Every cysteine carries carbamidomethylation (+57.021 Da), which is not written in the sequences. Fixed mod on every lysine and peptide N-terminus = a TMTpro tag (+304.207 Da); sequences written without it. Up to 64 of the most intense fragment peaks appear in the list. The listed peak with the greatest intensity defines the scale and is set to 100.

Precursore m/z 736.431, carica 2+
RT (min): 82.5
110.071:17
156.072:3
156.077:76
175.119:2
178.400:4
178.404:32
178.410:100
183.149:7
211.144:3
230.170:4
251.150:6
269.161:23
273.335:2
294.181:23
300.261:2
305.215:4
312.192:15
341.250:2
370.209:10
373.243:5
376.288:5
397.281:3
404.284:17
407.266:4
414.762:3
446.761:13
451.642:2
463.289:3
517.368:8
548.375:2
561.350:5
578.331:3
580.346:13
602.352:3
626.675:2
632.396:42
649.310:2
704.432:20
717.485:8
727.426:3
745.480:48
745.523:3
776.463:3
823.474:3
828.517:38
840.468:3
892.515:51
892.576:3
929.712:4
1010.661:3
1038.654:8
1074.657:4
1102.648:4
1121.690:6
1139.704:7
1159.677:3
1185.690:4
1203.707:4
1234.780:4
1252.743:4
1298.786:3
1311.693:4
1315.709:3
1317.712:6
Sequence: VLDIM(+15.99)PLTLH
Probability correct: 99%
PTMs: oxidation on M5
Monoisotopic mass: 1470.8441 Da
Protein match: ATP-dependent RNA helicase DDX24 (DDX24, Q9GZR7)
Protein positions: 609-618
Protein's organism: Homo sapiens
Specificity: one end was not made by the enzyme
Residues whose order the peaks leave open: P6-L7
Peaks accounted for:
110.071:17 (imm H)
156.072:3 (none)
156.077:76 (y1)
175.119:2 (none)
178.400:4 (none)
178.404:32 (none)
178.410:100 (none)
183.149:7 (int(PL-CO))
211.144:3 (int(PL))
230.170:4 (none)
251.150:6 (y2-H2O)
269.161:23 (y2)
273.335:2 (none)
294.181:23 (int(PLT-H2O))
300.261:2 (none)
305.215:4 (whole tag)
312.192:15 (int(PLT))
341.250:2 (none)
370.209:10 (y3)
373.243:5 (none)
376.288:5 (a1)
397.281:3 (none)
404.284:17 (b1)
407.266:4 (none)
414.762:3 (none)
446.761:13 (none)
451.642:2 (none)
463.289:3 (none)
517.368:8 (b2)
548.375:2 (none)
561.350:5 (none)
578.331:3 (none)
580.346:13 (y5)
602.352:3 (none)
626.675:2 (none)
632.396:42 (b3)
649.310:2 (none)
704.432:20 (parent-CH4SO²⁺)
717.485:8 (a4)
727.426:3 (parent-H2O²⁺)
745.480:48 (b4)
745.523:3 (none)
776.463:3 (y7-CH4SO)
823.474:3 (none)
828.517:38 (b5-CH4SO)
840.468:3 (y7)
892.515:51 (b5)
892.576:3 (none)
929.712:4 (none)
1010.661:3 (none)
1038.654:8 (b7-CH4SO)
1074.657:4 (a7)
1102.648:4 (b7)
1121.690:6 (none)
1139.704:7 (b8-CH4SO)
1159.677:3 (none)
1185.690:4 (b8-H2O)
1203.707:4 (b8)
1234.780:4 (none)
1252.743:4 (none)
1298.786:3 (none)
1311.693:4 (none)
1315.709:3 (none)
1317.712:6 (none)

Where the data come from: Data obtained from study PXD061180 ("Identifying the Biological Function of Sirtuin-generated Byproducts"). The sample analysed here came from Homo sapiens. Proteins were subjected to digestion with trypsin. Instrument: Orbitrap Fusion Lumos; fragmentation: HCD.